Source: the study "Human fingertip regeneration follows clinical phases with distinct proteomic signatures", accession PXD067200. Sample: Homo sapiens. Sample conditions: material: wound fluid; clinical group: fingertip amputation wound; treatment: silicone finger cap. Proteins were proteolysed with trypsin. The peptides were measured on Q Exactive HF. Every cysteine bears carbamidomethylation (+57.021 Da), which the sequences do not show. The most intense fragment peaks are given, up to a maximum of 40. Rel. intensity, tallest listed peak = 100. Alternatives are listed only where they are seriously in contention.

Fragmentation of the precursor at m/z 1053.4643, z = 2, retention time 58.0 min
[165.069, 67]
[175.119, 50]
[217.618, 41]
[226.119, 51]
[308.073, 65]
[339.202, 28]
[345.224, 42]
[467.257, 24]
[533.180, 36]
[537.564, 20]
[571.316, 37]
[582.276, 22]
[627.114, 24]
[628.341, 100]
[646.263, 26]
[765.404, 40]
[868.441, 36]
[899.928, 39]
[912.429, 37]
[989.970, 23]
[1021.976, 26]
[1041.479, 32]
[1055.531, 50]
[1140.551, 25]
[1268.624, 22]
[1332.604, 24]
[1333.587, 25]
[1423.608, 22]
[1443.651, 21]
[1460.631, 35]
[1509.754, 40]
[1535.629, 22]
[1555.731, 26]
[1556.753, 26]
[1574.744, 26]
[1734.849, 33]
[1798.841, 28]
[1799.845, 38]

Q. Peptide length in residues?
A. Residues: 17.

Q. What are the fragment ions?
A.
y_1 175.119
y_3 345.224
y_5 571.316
y_6 628.341
y_7 765.404
y_8 912.429
y_9 1041.479
y_11 1332.604
y_12 1460.631
y_15 1798.841
y_15(2+) 899.928
b_2 308.073
b_4 533.180
b_5 646.263
b_12 1535.629
y_12-NH3 1443.651
y_13-H2O 1555.731
y_15-CH4SO 1734.849
int PQ 226.119
int PQL 339.202
int PQLQ 467.257
y_15 iso1 1799.845

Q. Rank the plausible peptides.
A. M[Oxidation]CPQLQQYEM[Oxidation]HGPEGLR, 99%

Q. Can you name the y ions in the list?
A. y1, y3, y5, y6, y7, y8, y9, y11, y12 and y15.

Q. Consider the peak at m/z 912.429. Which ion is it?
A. At m/z 912.429 the ion is y_8, which denotes the last 8 residues (MHGPEGLR), charge 1+.

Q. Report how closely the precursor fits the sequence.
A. Calculated m/z: 1053.4637; error: +0.6 ppm.